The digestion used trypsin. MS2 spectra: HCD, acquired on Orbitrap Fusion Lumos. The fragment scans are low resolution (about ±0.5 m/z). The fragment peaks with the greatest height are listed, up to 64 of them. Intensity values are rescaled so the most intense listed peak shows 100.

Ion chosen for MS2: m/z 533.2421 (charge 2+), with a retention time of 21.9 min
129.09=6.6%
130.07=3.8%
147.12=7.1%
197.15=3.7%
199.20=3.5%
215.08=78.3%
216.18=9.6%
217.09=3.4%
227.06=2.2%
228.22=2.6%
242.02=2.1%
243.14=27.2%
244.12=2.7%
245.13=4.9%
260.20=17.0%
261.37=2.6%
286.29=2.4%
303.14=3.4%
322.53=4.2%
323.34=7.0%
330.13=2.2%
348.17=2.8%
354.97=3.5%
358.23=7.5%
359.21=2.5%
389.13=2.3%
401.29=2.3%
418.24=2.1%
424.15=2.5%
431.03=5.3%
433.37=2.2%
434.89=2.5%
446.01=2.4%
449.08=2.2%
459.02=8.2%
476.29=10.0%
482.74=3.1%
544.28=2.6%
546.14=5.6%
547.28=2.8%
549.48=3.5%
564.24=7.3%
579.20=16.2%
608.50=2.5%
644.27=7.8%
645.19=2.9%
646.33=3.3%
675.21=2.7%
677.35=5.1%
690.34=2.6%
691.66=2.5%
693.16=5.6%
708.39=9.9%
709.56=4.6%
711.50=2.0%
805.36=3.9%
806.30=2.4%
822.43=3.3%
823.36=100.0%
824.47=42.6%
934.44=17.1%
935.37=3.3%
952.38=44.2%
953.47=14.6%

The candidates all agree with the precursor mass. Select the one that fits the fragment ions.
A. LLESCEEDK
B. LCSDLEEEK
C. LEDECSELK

LEDECSELK, option C.

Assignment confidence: 99%
Annotation: 823.36 [y7+]; 215.08 [a2+]; 952.38 [y8+]; 824.47 [y7+ isotope]; 243.14 [b2+]; 934.44 [y8-H2O+]; 260.20 [y2+]; 579.20 [y5+]; 953.47 [y8+ isotope]; 476.29 [y4+]; 708.39 [y6+]; 358.23 [b3+]; 147.12 [y1+]; 129.09 [y1-H2O+]; 677.35 [b6+]; 709.56 [y6+ isotope]; 805.36 [y7-H2O+]; 690.34 [y6-H2O+]; 359.21 [b3+ isotope]; 330.13 [a3+]